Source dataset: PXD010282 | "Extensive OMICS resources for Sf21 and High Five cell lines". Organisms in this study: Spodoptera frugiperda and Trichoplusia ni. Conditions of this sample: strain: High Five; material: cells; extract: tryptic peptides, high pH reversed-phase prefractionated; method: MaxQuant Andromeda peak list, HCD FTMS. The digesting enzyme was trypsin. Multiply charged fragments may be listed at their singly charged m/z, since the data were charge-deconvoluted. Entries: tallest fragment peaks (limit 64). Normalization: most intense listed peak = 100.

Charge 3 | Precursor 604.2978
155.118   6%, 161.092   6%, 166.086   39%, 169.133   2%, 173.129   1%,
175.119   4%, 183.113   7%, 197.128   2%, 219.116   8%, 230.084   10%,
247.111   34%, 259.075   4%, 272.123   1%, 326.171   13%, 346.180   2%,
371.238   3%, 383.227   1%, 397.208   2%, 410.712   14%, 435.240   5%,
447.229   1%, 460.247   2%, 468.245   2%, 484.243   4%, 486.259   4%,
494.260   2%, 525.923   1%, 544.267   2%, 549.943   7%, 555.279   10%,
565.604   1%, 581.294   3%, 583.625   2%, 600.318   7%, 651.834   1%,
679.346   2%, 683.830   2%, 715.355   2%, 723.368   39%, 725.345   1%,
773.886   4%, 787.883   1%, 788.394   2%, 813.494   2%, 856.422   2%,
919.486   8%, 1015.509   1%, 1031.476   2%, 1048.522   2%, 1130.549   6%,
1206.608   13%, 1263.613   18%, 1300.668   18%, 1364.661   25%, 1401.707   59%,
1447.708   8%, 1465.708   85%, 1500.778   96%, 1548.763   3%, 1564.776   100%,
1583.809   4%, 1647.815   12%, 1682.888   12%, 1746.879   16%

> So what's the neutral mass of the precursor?
Evaluating 3 × (m/z − 1.00728) gives 1809.872 Da.

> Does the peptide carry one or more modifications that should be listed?
Yes, namely oxidation on M2 and oxidation on M15.

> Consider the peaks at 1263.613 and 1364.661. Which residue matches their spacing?
The residue matching the gap of 101.048 is threonine (T), residue mass 101.048.

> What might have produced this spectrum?
VM(+15.99)VTTGGTNLRDDIM(+15.99)R, probability 0.99

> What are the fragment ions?
175.119	y1
183.113	b2-CH4SO
219.116	a2
247.111	b2
346.180	b3
371.238	y3-CH4SO
383.227	b4-CH4SO
435.240	y3
447.229	b4
773.886	y14-H2O++
1048.522	y8
1263.613	y11
1300.668	y12-CH4SO
1364.661	y12
1401.707	y13-CH4SO
1447.708	y13-H2O
1465.708	y13
1500.778	y14-CH4SO
1564.776	y14
1647.815	y15-CH4SO